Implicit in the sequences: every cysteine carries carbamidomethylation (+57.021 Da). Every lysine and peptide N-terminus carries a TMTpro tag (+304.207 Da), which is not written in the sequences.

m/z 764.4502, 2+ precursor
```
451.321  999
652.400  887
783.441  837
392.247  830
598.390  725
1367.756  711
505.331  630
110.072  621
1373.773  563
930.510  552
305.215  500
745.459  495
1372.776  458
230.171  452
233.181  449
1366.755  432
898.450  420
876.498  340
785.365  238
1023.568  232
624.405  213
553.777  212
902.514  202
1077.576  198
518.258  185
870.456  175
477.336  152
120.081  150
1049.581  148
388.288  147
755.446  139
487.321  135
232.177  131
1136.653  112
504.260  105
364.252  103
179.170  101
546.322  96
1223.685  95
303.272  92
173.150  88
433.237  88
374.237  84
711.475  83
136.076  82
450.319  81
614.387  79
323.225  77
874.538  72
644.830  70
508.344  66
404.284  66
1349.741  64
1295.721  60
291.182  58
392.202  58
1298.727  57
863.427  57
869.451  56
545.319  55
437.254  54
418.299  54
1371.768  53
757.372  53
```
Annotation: y1 (451.321) | y2 (598.390) | y3 (745.459) | y4 (876.498) | y5 (1023.568) | y6 (1136.653) | b1 (392.247) | b2 (505.331) | b3 (652.400) | b4 (783.441) | b5 (930.510) | b6 (1077.576) | b2-H2O (487.321) | a1 (364.252) | a2 (477.336) | a3 (624.405) | a5 (902.514) | a6 (1049.581) | parent-H2O++ (755.446) | LFM internal (392.202) | imm. F (120.081) | whole tag (305.215)
Peptide matches: {"SLFMFFK": "99%"}
PTMs: only the fixed ones
Chemical formula: C63[13C]14H116N10[15N]4O15S
Share of listed intensity explained: 54%
Backbone bonds with an ion: 6 of 6
Precursor neutral mass: 1526.886 Da
Peptide ends: one end was not made by the enzyme

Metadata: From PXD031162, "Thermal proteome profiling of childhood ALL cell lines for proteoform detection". In terms of species, the sample is from Homo sapiens. Conditions of this sample: material: cells; health: childhood B cell precursor acute lymphoblastic leukemia; extract: soluble protein after heat treatment; fraction: 56. The protein sample was treated with trypsin for digestion. Instrument = Q Exactive HF; fragmentation = HCD.